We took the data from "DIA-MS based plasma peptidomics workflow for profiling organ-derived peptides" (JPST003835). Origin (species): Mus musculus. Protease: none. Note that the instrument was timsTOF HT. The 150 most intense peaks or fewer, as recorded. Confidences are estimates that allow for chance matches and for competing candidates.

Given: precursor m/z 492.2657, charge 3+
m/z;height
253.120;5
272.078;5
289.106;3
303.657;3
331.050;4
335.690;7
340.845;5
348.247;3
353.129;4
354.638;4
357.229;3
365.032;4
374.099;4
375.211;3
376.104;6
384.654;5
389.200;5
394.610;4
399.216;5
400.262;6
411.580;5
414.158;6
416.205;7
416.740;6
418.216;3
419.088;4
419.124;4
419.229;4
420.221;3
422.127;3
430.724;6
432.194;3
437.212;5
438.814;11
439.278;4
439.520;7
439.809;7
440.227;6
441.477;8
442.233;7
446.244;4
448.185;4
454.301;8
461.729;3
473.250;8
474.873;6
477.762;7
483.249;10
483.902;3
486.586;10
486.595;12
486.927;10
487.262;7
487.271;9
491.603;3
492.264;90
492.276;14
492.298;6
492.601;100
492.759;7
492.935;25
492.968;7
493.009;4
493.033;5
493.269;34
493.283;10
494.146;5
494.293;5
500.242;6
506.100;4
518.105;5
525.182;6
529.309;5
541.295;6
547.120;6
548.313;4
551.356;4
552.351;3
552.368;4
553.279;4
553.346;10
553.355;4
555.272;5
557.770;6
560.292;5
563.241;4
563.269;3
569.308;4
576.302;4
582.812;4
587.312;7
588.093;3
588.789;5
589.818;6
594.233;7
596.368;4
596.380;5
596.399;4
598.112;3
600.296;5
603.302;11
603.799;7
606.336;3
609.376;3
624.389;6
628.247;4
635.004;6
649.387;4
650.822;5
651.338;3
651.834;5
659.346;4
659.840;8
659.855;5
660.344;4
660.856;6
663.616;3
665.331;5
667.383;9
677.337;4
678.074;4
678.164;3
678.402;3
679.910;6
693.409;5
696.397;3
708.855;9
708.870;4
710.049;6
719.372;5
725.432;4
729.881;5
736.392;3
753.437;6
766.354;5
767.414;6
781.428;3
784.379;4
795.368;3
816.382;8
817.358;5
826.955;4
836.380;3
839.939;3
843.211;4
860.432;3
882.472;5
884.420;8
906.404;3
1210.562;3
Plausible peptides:
1) RLSPVAEEFRDR (0.90)
Theoretical neutral mass: 1473.7688 Da; Explained intensity: 31%; Bond coverage: 8 of 11; Species: Mus musculus; Neutral mass: 1473.775 Da; Stretches of unproven order: P4-V5, R10-R12
Ion assignments: 357.229 [b3]; 446.244 [y3]; 461.729 [y7++]; 486.586 [parent-NH3+++]; 492.264 [parent+++]; 492.601 [parent+++ M+1]; 492.935 [parent+++ M+2]; 553.346 [b5]; 576.302 [y4-NH3]; 603.302 [y10++]; 603.799 [y10++ M+1]; 624.389 [b6]; 651.338 [y11-NH3++]; 651.834 [y11-NH3++ M+1]; 659.840 [y11++]; 660.344 [y11++ M+1]; 725.432 [a7]; 736.392 [b7-NH3]; 753.437 [b7]; 882.472 [b8]